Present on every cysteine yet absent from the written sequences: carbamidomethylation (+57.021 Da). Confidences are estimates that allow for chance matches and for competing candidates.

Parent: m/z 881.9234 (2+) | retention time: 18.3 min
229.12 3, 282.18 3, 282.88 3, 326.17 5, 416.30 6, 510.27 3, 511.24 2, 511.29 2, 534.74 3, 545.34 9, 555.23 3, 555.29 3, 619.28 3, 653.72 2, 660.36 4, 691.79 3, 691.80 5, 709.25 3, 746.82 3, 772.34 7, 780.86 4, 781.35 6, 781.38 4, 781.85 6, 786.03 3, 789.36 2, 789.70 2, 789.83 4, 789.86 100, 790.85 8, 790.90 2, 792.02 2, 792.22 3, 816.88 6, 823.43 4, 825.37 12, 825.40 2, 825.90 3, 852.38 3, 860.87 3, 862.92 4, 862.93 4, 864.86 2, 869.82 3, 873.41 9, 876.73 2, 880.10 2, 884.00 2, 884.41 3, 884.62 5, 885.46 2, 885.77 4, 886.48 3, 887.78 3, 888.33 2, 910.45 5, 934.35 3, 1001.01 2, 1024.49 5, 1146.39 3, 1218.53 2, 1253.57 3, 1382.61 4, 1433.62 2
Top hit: IAPVENDNSYDELKR (confident, 99%)
PTMs: none | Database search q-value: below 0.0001 | Observed mass: 1761.832 Da | Order taken from the database: N6-D7, L13-R15
Marked peaks:
- 416.30: y3
- 545.34: y4
- 660.36: y5
- 823.43: y6
- 910.45: y7
- 1024.49: y8
- 1253.57: y10
- 1382.61: y11
- 691.80: y11²⁺
- 789.86: y13²⁺
- 825.40: y14²⁺
- 282.18: b3
- 1218.53: b11
- 780.86: y13-H2O²⁺
- 781.35: y13-NH3²⁺
- 816.88: y14-NH3²⁺
- 873.41: precursor-NH3²⁺
- 229.12: internal VE
- 326.17: internal PVE
- 781.85: y13-NH3²⁺ 13C
- 825.90: y14²⁺ 13C

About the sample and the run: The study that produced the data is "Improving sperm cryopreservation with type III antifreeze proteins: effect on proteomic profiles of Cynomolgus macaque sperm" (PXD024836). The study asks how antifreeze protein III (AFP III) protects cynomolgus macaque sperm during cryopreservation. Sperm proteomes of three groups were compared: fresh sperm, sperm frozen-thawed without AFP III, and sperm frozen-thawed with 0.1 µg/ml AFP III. Conditions of this sample: organism: Macaca fascicularis; material: sperm. enzyme=trypsin. What were the spectra measured on? timsTOF Pro.